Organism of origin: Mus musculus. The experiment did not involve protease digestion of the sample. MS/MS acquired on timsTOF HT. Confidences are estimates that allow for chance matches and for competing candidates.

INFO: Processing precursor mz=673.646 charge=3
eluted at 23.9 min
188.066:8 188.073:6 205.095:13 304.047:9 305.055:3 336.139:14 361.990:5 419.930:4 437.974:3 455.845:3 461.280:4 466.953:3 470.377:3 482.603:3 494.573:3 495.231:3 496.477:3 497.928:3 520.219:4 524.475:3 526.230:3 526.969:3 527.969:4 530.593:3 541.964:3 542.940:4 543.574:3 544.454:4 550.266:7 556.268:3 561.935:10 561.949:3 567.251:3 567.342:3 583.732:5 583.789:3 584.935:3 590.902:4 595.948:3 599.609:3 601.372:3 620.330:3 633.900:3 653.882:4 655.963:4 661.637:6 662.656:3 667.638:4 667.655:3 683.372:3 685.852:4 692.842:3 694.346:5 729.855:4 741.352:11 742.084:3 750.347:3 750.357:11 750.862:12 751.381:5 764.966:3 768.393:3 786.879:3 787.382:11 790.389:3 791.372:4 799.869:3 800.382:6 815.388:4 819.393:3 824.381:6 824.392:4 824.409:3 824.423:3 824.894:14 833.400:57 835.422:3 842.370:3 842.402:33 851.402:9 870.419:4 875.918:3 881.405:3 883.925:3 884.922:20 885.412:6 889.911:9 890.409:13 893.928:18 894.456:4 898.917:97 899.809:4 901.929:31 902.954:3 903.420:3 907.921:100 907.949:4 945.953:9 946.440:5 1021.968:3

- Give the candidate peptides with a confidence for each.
  ESTENAPRTRLEDPSMW (confident, 99%)

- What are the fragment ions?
  y1	205.10
y2	336.14
y4	520.22
precursor-H2O+++	667.64
b12++	692.84
y11++	694.35
y12++	729.86
b13-H2O++	741.35
b13++	750.36
b13++ isotope	750.86
y13++	786.88
b15-H2O++	833.40
b15++	842.40
y14++	851.40
b8	885.41
b16-H2O++	898.92
y15++	901.93
b16++	907.92